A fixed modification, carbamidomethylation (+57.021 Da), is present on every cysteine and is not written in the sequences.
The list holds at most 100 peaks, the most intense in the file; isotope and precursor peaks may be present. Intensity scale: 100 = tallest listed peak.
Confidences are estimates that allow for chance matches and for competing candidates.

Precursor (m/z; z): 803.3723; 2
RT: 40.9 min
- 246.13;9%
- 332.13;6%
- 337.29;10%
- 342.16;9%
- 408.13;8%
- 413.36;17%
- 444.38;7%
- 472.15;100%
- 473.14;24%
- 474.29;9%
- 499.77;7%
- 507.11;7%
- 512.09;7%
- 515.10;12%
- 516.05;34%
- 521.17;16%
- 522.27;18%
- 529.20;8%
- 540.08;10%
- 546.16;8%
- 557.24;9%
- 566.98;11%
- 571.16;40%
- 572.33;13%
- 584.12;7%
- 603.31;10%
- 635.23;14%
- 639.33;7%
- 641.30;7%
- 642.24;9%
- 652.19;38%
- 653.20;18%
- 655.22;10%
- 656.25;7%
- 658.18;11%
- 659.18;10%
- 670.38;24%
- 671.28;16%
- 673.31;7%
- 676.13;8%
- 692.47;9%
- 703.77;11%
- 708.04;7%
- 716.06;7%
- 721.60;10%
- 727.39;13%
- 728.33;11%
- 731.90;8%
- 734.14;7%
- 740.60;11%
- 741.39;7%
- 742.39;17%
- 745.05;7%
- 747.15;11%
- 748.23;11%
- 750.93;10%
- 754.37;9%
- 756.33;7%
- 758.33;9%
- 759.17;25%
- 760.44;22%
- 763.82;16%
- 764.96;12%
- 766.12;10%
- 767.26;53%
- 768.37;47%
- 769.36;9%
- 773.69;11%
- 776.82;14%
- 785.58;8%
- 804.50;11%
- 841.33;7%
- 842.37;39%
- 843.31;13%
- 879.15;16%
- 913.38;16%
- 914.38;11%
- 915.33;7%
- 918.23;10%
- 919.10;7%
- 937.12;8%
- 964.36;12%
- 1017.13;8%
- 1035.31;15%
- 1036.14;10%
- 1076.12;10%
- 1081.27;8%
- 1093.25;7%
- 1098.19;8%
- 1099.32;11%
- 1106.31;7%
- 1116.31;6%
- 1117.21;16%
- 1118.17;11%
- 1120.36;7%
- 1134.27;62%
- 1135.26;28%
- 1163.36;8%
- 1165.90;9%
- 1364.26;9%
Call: NQAESYAN(deam)GVVPEAR (confidence 95%)
Elemental formula: C67H104N20O26; Calculated mass: 1604.7431 Da; Share of listed intensity explained: 35%; Bond coverage: 8 of 14; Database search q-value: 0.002; Organism: Pseudomonas putida; Order taken from the database: N1-E4, S5-Y6, P12-E13, A14-R15
Interpreted peaks: y2 246.13, y4 472.15, y5 571.16, y6 670.38, y7 727.39, y8 842.37, y9 913.38, y11 1163.36, b8 879.15, b10 1035.31, b11 1134.27, b5-H2O 512.09, b6-NH3 676.13, b7-NH3 747.15, b9-H2O 918.23, b11-H2O 1116.31, a11 1106.31, y4+i 473.14, y5+i 572.33, y8+i 843.31, y9+i 914.38, b9-H2O+i 919.10, b10+i 1036.14, b11+i 1135.26

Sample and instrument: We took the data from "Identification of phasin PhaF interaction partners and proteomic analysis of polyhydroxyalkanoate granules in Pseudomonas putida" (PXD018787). Derived from Pseudomonas putida KT2440. Sample details: strain: KT2440; material: PHA granules; medium: M63 nitrogen-limited minimal medium with 15 mM sodium octanoate; time: 24 hours; extract: glycerol gradient granule isolation. The enzyme used for digestion was trypsin. MS/MS on LTQ Orbitrap Velos, fragmentation by CID. Fragment m/z values are accurate only to about 0.5.